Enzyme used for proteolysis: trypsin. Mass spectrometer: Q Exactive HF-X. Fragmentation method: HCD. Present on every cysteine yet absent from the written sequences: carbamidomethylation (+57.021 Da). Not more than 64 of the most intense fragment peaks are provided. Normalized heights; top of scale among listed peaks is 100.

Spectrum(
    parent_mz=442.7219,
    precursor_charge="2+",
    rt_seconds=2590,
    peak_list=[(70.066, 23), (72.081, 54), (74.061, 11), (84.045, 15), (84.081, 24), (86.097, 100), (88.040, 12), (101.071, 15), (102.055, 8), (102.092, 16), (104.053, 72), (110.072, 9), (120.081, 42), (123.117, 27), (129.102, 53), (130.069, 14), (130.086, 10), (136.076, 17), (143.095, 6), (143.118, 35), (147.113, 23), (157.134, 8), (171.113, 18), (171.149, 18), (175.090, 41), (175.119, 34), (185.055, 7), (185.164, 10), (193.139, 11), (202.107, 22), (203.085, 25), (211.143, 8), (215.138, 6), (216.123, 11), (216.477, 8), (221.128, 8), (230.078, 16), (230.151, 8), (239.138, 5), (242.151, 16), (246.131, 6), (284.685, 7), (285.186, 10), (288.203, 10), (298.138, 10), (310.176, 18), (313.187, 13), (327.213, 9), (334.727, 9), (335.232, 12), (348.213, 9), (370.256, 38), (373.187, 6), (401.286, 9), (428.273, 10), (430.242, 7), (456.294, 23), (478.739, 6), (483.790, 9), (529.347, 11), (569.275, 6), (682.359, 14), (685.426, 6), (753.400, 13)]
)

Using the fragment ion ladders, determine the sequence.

The neutral mass of the precursor (m/z 442.7219, 2+) is 883.429 Da.

The y ladder begins at 19.018 (water plus a proton) and is read from the C-terminus:
y1 147.113: +128.095 = K
y2 310.176: +163.063 = Y
y4 569.275: +259.099 = a gap that could be C(+57.02) + V, or M + Q
y5 682.359: +113.084 = L/I
y6 753.400: +71.041 = A
From the last y ion up to MH+: 131.04 = M

From these steps alone: MAL{259.099}YK. Read L as L or I.

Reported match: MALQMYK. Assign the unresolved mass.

QM accounts for the 259.099 gap (calc. 259.099).
Calculated mass 883.430 Da; observed 883.429 Da.

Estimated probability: 0.95
Peak identities: {"86.097": "L/I immonium", "104.053": "M immonium", "129.102": "y1-H2O", "175.090": "a2", "203.085": "b2", "84.081": "K-NH3 immonium", "147.113": "y1", "310.176": "y2", "136.076": "Y immonium", "84.045": "Q-NH3 immonium", "101.071": "Q immonium", "682.359": "y5", "313.187": "int(ALQ)", "753.400": "y6", "130.086": "y1-NH3", "569.275": "y4", "373.187": "int(LQM)"}